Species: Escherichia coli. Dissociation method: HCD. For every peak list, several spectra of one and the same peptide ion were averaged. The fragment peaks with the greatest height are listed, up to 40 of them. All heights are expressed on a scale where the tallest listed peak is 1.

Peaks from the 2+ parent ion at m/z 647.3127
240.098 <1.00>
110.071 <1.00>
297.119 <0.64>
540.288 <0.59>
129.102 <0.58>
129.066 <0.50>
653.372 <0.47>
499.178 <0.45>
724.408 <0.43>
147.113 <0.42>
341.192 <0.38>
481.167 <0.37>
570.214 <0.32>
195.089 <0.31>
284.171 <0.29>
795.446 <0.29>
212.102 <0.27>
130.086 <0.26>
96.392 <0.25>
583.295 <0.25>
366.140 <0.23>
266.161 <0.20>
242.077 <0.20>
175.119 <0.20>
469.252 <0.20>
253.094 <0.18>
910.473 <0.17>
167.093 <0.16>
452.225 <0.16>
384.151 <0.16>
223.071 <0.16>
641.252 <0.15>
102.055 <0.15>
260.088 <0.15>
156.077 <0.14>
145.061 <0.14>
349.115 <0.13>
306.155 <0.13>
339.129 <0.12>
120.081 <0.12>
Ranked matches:
#1 Q[-17.0265]QGSDAALAQGHK (very high, 99%)
Modified residues: cyclisation to pyroglutamate on Q1
Explained intensity: 82%
Residues whose order the peaks leave open: Q1-Q2
Fragment ions: 240.10 [b2]; 110.07 [immonium H]; 297.12 [b3]; 540.29 [y5]; 129.10 [y1-H2O]; 653.37 [y6]; 499.18 [b5]; 724.41 [y7]; 147.11 [y1]; 341.19 [y3]; 481.17 [b5-H2O]; 570.21 [b6]; 195.09 [internal GH]; 284.17 [y2]; 795.45 [y8]; 212.10 [a2]; 130.09 [y1-NH3]; 366.14 [b4-H2O]; 266.16 [y2-H2O]; 242.08 [internal GSD-H2O]; 469.25 [y4]; 910.47 [y9]; 167.09 [internal GH-CO]; 452.23 [y4-NH3]; 384.15 [b4]; 223.07 [b2-NH3]; 641.25 [b7]; 260.09 [internal GSD]; 145.06 [internal GS]